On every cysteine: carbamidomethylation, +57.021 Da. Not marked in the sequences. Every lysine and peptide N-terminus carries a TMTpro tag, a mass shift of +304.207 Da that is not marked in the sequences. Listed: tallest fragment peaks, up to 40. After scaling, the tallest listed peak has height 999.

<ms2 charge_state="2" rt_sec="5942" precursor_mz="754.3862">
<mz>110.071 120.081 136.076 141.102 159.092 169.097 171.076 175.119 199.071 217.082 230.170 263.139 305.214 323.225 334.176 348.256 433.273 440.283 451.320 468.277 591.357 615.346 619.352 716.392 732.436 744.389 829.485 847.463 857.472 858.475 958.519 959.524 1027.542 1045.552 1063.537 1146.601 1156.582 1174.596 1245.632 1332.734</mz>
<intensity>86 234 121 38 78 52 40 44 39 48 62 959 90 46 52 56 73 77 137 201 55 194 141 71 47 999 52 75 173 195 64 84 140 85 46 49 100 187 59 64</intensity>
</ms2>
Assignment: YFEITSEAPF
How sure: 0.99
Also possible: -
PTMs: only the fixed ones | Theoretical neutral mass: 1506.7567 Da | Matched intensity: 74% | Bonds covered: 8 of 9 | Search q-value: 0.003 | Source protein: Coronin-1A (Coro1a, Q91ZN1) | Residues: 294-303 | Protein's organism: Rattus norvegicus
Fragment assignments: imm(F) (120.081), imm(Y) (136.076), int. AP-CO (141.102), int. AP (169.097), int. SE-H2O (199.071), int. SE (217.082), y2 (263.139), whole tag (305.214), y3 (334.176), a1 (440.283), b1 (468.277), b2 (615.346), a3 (716.392), b3 (744.389), b4 (857.472), b5 (958.519), b6-H2O (1027.542), b6 (1045.552), a7 (1146.601), b7-H2O (1156.582), b7 (1174.596), b8 (1245.632)

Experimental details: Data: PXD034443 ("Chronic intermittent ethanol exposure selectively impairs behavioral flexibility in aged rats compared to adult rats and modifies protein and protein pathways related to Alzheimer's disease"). The sample derives from Rattus norvegicus. Conditions of this sample: material: hippocampus; time: young adult (8 weeks old at start); tmt mix: ethanol gavage and water gavage rats; fraction: 23. Cleaved with trypsin. These spectra were measured on Q Exactive HF.